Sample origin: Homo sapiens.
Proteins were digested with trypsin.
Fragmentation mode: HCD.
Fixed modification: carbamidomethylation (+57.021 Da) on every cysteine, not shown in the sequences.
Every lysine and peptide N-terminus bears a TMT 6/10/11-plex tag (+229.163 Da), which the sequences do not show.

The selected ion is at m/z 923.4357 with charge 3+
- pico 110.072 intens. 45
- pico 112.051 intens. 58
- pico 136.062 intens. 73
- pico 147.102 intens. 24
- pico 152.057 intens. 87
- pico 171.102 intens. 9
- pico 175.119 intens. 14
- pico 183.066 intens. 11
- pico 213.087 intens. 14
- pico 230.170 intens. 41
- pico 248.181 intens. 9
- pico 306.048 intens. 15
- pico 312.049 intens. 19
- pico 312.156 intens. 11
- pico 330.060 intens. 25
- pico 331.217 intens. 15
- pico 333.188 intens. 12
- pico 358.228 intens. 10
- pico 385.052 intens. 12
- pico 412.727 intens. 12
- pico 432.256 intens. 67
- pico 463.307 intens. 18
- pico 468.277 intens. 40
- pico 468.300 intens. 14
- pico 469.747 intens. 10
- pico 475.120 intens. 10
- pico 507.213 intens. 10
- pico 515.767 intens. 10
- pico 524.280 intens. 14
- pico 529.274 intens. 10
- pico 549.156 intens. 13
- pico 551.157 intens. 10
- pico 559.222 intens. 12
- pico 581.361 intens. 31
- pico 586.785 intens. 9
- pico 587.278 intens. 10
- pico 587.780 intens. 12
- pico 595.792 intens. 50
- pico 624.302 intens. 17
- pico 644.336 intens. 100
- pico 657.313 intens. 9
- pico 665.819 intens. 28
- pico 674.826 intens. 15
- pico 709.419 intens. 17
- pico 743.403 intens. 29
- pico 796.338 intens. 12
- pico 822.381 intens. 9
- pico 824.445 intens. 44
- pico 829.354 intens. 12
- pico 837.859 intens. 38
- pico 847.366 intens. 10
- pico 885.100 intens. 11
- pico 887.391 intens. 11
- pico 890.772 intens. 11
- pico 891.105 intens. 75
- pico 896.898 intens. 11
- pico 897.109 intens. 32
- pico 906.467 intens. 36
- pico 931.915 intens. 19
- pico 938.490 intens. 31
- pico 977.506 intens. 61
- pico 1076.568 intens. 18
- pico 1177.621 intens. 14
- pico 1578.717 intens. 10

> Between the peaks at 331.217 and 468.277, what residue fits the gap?
A difference of 137.060 is observed; it matches histidine (H), residue mass 137.059.

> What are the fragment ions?
m/z 175.119: y1 +R
m/z 333.188: y3 +TG
m/z 432.256: y4 +V
m/z 644.336: y6 +PD
m/z 743.403: y7 +V
m/z 906.467: y8 +Y
m/z 977.506: y9 +A
m/z 1076.568: y10 +V
m/z 1177.621: y11 +T
m/z 1578.717: y14 +GTY(ph)
m/z 331.217: b1 +T
m/z 468.277: b2 +H
m/z 581.361: b3 +I
m/z 709.419: b4 +Q
m/z 824.445: b5 +D
m/z 412.727: b5²⁺
m/z 938.490: b6 +N
m/z 469.747: b6²⁺
m/z 595.792: b8²⁺ +HD
m/z 624.302: b9²⁺ +G
m/z 674.826: b10²⁺ +T
m/z 796.338: b11²⁺ +Y(ph)
m/z 931.915: b14²⁺ +TVA
m/z 529.274: y5-H2O
m/z 586.785: b8-H2O²⁺
m/z 587.278: b8-NH3²⁺
m/z 665.819: b10-H2O²⁺
m/z 837.859: b12-H2O²⁺
m/z 887.391: b13-H2O²⁺
m/z 890.772: p-H3PO4³⁺
m/z 213.087: int(PD)
m/z 312.156: int(VPD)
m/z 110.072: imm. H
m/z 230.170: intact tag
m/z 587.780: b8-NH3²⁺ iso1

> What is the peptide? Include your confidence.
THIQDNHDGTY(ph)TVAYVPDVTGR
Est. probability: 0.95

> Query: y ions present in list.
y1, y3, y4, y6, y7, y8, y9, y10, y11 and y14.

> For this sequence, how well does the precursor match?
The theoretical m/z is 923.4341, which gives an error of +1.7 ppm.

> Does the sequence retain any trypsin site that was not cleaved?
No site was missed.